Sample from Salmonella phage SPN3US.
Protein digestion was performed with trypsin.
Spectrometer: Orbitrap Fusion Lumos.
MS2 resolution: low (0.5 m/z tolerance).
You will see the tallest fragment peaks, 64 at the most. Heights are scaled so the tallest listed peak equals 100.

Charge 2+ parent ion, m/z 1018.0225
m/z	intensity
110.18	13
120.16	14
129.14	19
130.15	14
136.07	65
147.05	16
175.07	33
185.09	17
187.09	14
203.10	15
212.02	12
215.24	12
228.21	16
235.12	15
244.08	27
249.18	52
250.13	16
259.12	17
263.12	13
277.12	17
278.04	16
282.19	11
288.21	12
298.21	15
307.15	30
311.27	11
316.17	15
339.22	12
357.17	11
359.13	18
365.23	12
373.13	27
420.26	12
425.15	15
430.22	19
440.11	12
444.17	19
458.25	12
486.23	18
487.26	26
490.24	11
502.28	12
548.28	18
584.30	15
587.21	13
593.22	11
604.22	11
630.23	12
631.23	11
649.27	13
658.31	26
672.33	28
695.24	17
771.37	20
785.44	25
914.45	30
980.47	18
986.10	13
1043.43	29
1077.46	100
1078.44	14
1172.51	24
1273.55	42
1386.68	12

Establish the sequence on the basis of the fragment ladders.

A neutral mass of 2034.030 Da follows from the precursor at m/z 1018.0225 with charge 2+.

Reading from the C-terminal end, the y series starts at water plus a proton (19.018):
y1 175.07: +156.05 = R
y2 288.21: +113.14 = L/I
y3 359.13: +70.92 = A
y4 487.26: +128.13 = K/Q
y5 672.33: +185.07 = K(+57.02)
y6 785.44: +113.11 = L/I
y7 914.45: +129.01 = E
y8 1043.43: +128.98 = E
y9 1172.51: +129.08 = E
y10 1273.55: +101.04 = T
y11 1386.68: +113.13 = L/I
MH+ minus the last y ion: 648.36 = a gap, left open

b ladder (N-terminus first), start = proton (1.007):
b2 277.12: +276.11 = a gap (could be E + F, or E + M(+15.99), or L/I + Y, in either order)
b(n) 649.27: +372.15 = a gap consistent with W + W

What the steps support is (276.11 Da)(372.15 Da)LTEEELK[Carbamidomethyl](K/Q)ALR; they leave the rest open. Read L as L or I.

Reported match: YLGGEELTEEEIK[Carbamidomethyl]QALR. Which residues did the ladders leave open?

- YL: calculated 276.147, observed 276.11
- GGEE: calculated 372.128, observed 372.15
The peptide's calculated mass is 2034.027 Da.

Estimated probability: 0.90
Matched peaks: 175.07 is y1, 288.21 is y2, 359.13 is y3, 487.26 is y4, 672.33 is y5, 785.44 is y6, 914.45 is y7, 1043.43 is y8, 1172.51 is y9, 1273.55 is y10, 1386.68 is y11, 277.12 is b2, 649.27 is b6, 259.12 is b2-H2O, 316.17 is b3-H2O, 373.13 is b4-H2O, 249.18 is a2